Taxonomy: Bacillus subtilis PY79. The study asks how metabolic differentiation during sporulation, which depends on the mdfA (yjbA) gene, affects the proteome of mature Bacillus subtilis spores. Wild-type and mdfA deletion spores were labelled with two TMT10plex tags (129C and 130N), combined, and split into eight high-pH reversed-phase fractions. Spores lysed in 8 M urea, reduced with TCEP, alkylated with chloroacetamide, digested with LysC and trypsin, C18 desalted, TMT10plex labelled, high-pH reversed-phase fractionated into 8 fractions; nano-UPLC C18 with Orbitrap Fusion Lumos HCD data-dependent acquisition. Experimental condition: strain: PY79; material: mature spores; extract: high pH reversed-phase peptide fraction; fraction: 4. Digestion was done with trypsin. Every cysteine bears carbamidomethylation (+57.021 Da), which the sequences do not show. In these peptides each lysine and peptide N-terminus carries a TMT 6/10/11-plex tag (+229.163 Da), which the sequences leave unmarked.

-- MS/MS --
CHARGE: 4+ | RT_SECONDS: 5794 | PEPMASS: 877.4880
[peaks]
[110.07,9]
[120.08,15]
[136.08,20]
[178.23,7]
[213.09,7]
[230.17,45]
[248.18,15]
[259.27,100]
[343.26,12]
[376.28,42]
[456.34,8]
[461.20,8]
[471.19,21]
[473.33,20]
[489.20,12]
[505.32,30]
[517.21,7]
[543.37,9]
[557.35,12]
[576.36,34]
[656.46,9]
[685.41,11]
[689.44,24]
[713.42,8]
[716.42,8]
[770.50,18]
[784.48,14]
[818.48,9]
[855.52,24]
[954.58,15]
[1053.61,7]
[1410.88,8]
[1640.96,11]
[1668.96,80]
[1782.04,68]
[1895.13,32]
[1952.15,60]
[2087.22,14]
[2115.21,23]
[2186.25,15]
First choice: IISINPAN(+0.98)KEEIIGYASTADQELAEK at M+1 [0.90]
Modified residues: deamidation on N8
Chemical formula: C147[13C]12H260N33[15N]3O51
Calculated mass: 3504.9172 Da
Share of listed intensity explained: 65%
Bond coverage: 18 of 25
Source protein: 1-pyrroline-5-carboxylate dehydrogenase (rocA, P39634)
Organism: Bacillus subtilis
Peak assignments:
376.28 → y1
505.32 → y2
576.36 → y3
689.44 → y4
818.48 → y5
343.26 → b1
456.34 → b2
543.37 → b3
656.46 → b4
770.50 → b5
1053.61 → b8
1410.88 → b9
1668.96 → b11
1782.04 → b12
1895.13 → b13
1952.15 → b14
2115.21 → b15
2186.25 → b16
1640.96 → a11
2087.22 → a15
136.08 → Y immonium
230.17 → intact tag